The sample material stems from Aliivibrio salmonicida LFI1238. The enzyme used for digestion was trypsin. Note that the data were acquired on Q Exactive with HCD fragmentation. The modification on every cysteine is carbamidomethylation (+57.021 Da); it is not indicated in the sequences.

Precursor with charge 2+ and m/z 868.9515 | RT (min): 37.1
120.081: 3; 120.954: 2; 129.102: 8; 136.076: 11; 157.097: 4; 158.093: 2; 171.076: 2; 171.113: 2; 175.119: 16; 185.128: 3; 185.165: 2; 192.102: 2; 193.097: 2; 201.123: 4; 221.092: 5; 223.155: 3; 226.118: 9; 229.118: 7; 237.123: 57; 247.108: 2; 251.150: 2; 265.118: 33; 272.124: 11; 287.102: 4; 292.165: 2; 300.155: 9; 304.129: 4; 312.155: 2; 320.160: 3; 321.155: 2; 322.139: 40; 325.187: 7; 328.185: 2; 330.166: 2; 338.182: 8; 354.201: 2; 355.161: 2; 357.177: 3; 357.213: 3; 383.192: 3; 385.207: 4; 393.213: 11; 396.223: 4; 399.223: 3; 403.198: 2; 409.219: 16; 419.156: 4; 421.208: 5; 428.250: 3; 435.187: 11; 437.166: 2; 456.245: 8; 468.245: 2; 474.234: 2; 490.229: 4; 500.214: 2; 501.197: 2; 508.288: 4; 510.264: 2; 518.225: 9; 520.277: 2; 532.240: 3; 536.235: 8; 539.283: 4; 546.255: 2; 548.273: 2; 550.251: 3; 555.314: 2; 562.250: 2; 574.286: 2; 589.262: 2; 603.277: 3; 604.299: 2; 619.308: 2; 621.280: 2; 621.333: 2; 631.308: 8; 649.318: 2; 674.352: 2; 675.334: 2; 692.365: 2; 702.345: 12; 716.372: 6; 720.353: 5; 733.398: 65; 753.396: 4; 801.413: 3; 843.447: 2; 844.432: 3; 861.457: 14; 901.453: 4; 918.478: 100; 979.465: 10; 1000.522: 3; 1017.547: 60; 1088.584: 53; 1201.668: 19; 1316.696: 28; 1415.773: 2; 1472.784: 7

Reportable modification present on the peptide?
None.

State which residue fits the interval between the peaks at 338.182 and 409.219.
With a residue mass of 71.037, alanine (A) matches the gap of 71.037.

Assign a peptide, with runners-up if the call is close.
1. TYGVDLAVGQPQVAYR [0.99]

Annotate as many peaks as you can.
m/z 129.102: int. GV-CO
m/z 136.076: imm(Y)
m/z 157.097: int. GV
m/z 158.093: y1-NH3
m/z 171.113: int. AV
m/z 175.119: y1
m/z 185.128: int. LA
m/z 193.097: int. YG-CO
m/z 201.123: int. DL-CO
m/z 221.092: int. YG
m/z 226.118: int. QP
m/z 229.118: int. DL
m/z 237.123: a2
m/z 247.108: b2-H2O
m/z 265.118: b2
m/z 272.124: int. GVD
m/z 300.155: int. DLA
m/z 304.129: b3-H2O
m/z 320.160: int. YGV
m/z 321.155: y2-NH3
m/z 322.139: b3
m/z 325.187: int. PQV
m/z 328.185: int. VDL
m/z 338.182: y2
m/z 385.207: int. GVDL
m/z 393.213: a4
m/z 396.223: int. PQVA
m/z 399.223: int. VDLA
m/z 403.198: b4-H2O
m/z 409.219: y3
m/z 421.208: b4
m/z 435.187: int. YGVD
m/z 508.288: y4
m/z 518.225: b5-H2O
m/z 536.235: b5
m/z 631.308: b6-H2O
m/z 649.318: b6
m/z 692.365: a7
m/z 702.345: b7-H2O
m/z 716.372: y6-NH3
m/z 720.353: b7
m/z 733.398: y6
m/z 801.413: b8-H2O
m/z 844.432: y7-NH3
m/z 861.457: y7
m/z 901.453: y8-NH3
m/z 918.478: y8
m/z 1000.522: y9-NH3
m/z 1017.547: y9
m/z 1088.584: y10
m/z 1201.668: y11
m/z 1316.696: y12
m/z 1415.773: y13
m/z 1472.784: y14